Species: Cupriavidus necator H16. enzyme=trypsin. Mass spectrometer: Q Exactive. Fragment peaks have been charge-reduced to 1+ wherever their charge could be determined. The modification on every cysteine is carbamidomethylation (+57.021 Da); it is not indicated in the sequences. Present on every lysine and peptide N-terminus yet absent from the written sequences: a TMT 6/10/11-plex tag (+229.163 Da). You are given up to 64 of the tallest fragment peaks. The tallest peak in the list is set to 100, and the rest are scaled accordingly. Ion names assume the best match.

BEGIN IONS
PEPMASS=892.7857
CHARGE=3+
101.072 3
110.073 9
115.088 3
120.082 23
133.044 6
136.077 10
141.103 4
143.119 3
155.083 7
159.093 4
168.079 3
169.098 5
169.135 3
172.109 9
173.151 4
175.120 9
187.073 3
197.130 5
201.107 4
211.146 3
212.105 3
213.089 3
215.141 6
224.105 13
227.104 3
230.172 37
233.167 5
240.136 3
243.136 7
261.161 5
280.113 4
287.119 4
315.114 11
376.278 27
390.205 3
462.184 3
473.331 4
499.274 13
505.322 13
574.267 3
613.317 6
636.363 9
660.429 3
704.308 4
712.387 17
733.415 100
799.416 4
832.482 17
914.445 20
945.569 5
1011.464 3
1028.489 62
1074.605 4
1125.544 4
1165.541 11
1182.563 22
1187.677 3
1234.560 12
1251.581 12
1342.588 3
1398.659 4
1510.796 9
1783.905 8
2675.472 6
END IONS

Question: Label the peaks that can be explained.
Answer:
  376.28 y1 +K
  505.32 y2 +E
  636.36 y3 +M
  733.42 y4 +P
  832.48 y5 +V
  945.57 y6 +I
  1074.61 y7 +E
  499.27 b3 +GPD
  613.32 b5 +GG
  712.39 b6 +V
  799.42 b7 +S
  914.45 b8 +D
  1028.49 b9 +N
  1125.54 b10 +P
  1182.56 b11 +G
  1342.59 b12 +C
  1011.46 b9-NH3
  1165.54 b11-NH3
  155.08 int PG
  169.14 int VP-CO
  197.13 int VP
  212.11 int NP
  213.09 int PD
  215.14 int LE-CO
  233.17 int FL-CO
  243.14 int LE
  261.16 int FL
  315.11 int PGC
  390.21 int FLE
  462.18 int PGCF
  704.31 int PGCFLE
  120.08 F immonium
  133.04 C(cam) immonium
  230.17 cleaved tag

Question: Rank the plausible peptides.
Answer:
- GPDGGVSDNPGCFLEIVPMEK - confident, 99%

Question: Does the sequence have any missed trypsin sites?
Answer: The peptide contains none.

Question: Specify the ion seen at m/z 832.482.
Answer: m/z 832.482 corresponds to y5, i.e. the last 5 residues (VPMEK), charge 1+.

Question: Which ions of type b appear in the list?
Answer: b3, b5, b6, b7, b8, b9, b10, b11 and b12.